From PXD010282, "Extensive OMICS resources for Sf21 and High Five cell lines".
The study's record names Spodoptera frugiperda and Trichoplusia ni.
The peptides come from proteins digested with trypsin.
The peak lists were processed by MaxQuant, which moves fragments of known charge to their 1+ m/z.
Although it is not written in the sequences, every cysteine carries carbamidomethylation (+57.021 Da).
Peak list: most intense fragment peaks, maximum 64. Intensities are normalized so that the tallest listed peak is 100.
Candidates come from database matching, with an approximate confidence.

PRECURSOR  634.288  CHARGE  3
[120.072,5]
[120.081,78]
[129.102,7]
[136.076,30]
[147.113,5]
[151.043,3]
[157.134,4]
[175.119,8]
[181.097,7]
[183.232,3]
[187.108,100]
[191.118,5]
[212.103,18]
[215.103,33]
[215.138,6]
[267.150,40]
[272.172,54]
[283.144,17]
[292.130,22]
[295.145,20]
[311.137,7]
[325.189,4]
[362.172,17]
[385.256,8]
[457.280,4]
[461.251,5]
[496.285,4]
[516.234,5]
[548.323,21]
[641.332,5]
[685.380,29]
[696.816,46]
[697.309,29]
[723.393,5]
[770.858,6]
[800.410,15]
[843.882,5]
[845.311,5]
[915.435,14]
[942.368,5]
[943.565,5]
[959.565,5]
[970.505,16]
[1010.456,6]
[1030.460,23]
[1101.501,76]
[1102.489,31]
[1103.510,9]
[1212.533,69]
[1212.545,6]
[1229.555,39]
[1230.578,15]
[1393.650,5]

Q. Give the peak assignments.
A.
| m/z | ion |
|---|---|
| 187.108 | a2 |
| 120.081 | Imm-F |
| 1101.501 | y9 |
| 1212.533 | y10-NH3 |
| 272.172 | y2 |
| 696.816 | y11++ |
| 267.150 | internal FF-CO |
| 1229.555 | y10 |
| 215.103 | b2 |
| 136.076 | Imm-Y |
| 685.380 | y5 |
| 1030.460 | y8 |
| 292.130 | internal YQ |
| 548.323 | y4 |
| 295.145 | internal FF |
| 362.172 | b3 |
| 800.410 | y6 |
| 915.435 | y7 |
| 175.119 | y1 |
| 385.256 | y3 |
| 843.882 | y13++ |

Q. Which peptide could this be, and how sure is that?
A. DVFFYQADDDHYIPR, high

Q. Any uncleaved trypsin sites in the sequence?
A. The peptide contains none.

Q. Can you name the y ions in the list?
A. y1, y2, y3, y4, y5, y6, y7, y8, y9, y10, y11 and y13.